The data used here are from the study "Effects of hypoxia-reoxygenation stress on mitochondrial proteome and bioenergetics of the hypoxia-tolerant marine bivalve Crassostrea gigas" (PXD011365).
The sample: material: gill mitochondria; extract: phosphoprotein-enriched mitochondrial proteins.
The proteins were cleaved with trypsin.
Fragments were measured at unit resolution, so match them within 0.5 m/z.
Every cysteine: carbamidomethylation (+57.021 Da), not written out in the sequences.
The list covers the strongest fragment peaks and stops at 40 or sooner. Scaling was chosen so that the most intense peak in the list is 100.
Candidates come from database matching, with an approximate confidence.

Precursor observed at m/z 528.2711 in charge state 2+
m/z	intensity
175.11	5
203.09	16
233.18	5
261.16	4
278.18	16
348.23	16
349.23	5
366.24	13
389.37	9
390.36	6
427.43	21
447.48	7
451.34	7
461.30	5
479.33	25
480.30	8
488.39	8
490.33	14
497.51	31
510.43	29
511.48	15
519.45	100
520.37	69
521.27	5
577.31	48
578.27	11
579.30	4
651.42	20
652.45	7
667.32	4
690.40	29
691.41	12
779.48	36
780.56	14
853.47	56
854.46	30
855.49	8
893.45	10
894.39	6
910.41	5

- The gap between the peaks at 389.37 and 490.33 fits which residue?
  Difference 100.96, in line with threonine (T) (residue mass 101.05).

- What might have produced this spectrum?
  TTYLSTVDR
ID confidence: 0.99

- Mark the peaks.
  y3 (389.37); y4 (490.33); y5 (577.31); y6 (690.40); y7 (853.47); y7++ (427.43); b2 (203.09); b3 (366.24); b4 (479.33); b6 (667.32); b3-H2O (348.23); b4-H2O (461.30); a4 (451.34); prec-H2O++ (519.45); b4 M+1 (480.30); y5 M+1 (578.27); y6 M+1 (691.41); y7 M+1 (854.46)

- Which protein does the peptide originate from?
  Uncharacterized protein (CGI_10014271, K1Q1K3), residues 88 to 96.